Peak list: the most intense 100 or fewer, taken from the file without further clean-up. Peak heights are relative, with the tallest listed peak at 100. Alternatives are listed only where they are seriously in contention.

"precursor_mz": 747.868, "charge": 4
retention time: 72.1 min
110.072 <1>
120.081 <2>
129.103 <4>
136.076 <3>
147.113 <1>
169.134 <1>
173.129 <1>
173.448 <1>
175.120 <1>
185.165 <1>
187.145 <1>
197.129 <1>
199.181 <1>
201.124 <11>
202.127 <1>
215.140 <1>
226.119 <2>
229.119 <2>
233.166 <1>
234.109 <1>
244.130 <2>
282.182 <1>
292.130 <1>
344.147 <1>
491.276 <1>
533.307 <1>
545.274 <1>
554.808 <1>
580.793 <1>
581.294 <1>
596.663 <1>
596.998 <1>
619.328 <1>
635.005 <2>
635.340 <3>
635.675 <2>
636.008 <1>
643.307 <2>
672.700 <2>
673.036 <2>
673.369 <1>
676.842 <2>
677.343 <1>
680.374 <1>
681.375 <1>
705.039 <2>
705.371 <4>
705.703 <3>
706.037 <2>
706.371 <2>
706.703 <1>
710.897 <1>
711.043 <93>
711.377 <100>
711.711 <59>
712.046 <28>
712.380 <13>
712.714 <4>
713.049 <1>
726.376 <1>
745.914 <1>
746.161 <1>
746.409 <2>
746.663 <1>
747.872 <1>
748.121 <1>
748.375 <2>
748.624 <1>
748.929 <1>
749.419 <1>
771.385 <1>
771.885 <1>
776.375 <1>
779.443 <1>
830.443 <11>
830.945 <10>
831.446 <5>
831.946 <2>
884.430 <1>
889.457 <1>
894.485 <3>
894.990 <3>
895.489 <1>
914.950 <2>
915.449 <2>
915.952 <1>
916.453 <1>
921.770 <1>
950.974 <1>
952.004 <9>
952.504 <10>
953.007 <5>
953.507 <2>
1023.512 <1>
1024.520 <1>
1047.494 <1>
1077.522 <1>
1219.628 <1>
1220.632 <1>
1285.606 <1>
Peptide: LLDKGDYFHAPVVDDAGKYFVDNFSR (uncertain, 60%)
Precursor neutral mass: 2987.443 Da
Peak labels: [(175.120, "y1+"), (884.430, "y7+"), (1047.494, "y8+"), (914.950, "y16++"), (545.274, "b9++"), (580.793, "b10++"), (643.307, "y11-H2O++"), (199.181, "a2+"), (747.872, "p++++"), (110.072, "imm. H"), (120.081, "imm. F"), (136.076, "imm. Y"), (581.294, "b10++ iso1"), (748.121, "p++++ iso1"), (748.375, "p++++ iso2"), (748.624, "p++++ iso3"), (915.449, "y16++ iso1"), (915.952, "y16++ iso2"), (916.453, "y16++ iso3")]

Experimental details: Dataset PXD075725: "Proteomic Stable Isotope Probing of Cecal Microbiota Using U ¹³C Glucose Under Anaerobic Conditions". Recorded for this sample: organism: mouse cecal microbiota; treatment: 100% U-13C glucose labelling; medium: deoxygenated M9 medium with 0.3 g/L sodium thioglycolate; setting: anaerobic incubation. Protease for the digest: trypsin. Acquisition: HCD on Orbitrap Fusion Lumos.